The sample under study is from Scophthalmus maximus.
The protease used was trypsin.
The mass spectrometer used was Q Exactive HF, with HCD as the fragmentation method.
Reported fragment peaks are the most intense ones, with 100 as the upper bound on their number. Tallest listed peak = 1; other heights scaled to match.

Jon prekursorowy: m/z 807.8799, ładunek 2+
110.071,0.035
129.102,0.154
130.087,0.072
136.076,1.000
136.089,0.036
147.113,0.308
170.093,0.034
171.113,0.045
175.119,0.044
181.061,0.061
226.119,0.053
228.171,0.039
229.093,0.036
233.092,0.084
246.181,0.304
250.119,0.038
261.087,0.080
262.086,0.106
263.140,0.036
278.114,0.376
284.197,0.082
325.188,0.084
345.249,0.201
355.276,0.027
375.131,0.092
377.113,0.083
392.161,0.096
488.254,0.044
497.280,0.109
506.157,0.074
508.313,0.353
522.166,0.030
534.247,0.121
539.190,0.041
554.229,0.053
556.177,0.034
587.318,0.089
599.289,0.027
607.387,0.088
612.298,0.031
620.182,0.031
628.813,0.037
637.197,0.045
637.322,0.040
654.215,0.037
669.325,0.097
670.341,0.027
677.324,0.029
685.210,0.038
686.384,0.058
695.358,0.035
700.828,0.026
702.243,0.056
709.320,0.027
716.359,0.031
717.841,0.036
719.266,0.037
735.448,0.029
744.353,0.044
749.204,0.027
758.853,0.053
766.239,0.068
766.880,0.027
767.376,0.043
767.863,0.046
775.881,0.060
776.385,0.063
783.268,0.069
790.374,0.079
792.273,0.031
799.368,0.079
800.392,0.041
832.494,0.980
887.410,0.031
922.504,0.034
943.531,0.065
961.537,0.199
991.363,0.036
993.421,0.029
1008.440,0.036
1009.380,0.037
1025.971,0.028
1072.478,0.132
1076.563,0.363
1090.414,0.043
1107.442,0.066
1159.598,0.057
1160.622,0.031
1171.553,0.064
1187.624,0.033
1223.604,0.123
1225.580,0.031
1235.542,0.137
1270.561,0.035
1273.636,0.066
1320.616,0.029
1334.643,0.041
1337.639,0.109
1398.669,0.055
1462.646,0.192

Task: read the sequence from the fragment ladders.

With m/z 807.8799 and charge 2+, the precursor has a neutral mass of 1613.745 Da.

Reading from the C-terminal end, the y series starts at water plus a proton (19.018):
y1 147.113: +128.095 = K
y2 246.181: +99.068 = V
y3 345.249: +99.068 = V
y4 508.313: +163.064 = Y
y5 607.387: +99.074 = V
y6 735.448: +128.061 = Q
y7 832.494: +97.046 = P
y8 961.537: +129.043 = E
y9 1076.563: +115.026 = D
y10 1223.604: +147.041 = M(+15.99)
y11 1337.639: +114.035 = N
Step from the last y ion to MH+: 277.11 = a gap that could be N + Y

b series read N-terminus first; origin at a proton (1.007):
b2 278.114: +277.107 = a gap that could be N + Y
b3 392.161: +114.047 = N
b4 539.190: +147.029 = M(+15.99)
b5 654.215: +115.025 = D
b6 783.268: +129.053 = E
b ion 1107.442: +324.174 = residues not identified by this step

The steps fix [gap 277.107]NM(ox)DEPQVYVVK, where a mass stands for residues that they leave open.

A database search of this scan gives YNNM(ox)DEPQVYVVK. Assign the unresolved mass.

The gap of 277.107 is YN, calculated 277.106.
Its calculated mass is 1613.740 Da, and the precursor gives 1613.745.

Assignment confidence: 99%
Explained peaks: {"129.102": "y1-H2O", "130.087": "y1-NH3", "136.076": "imm(Y)", "147.113": "y1", "226.119": "int(PQ)", "228.171": "y2-H2O", "229.093": "int(NN)", "246.181": "y2", "250.119": "a2", "261.087": "b2-NH3", "262.086": "int(NM(ox))", "263.140": "int(VY)", "278.114": "b2", "325.188": "int(PQV)", "345.249": "y3", "375.131": "b3-NH3", "377.113": "int(NM(ox)D)", "392.161": "b3", "488.254": "int(PQVY)", "506.157": "int(NM(ox)DE)", "508.313": "y4", "522.166": "b4-NH3", "539.190": "b4", "587.318": "int(PQVYV)", "607.387": "y5", "612.298": "y10++", "637.197": "b5-NH3", "637.322": "y11-CH4SO++", "654.215": "b5", "669.325": "y11++", "686.384": "int(PQVYVV)", "717.841": "y12-NH3++", "719.266": "b6-CH4SO", "735.448": "y6", "766.239": "b6-NH3", "775.881": "precursor-CH4SO++", "776.385": "precursor-CH4SO++ isotope", "783.268": "b6", "799.368": "precursor-NH3++", "832.494": "y7", "943.531": "y8-H2O", "961.537": "y8", "1076.563": "y9", "1090.414": "b9-NH3", "1107.442": "b9", "1159.598": "y10-CH4SO", "1223.604": "y10", "1273.636": "y11-CH4SO", "1320.616": "y11-NH3", "1337.639": "y11"}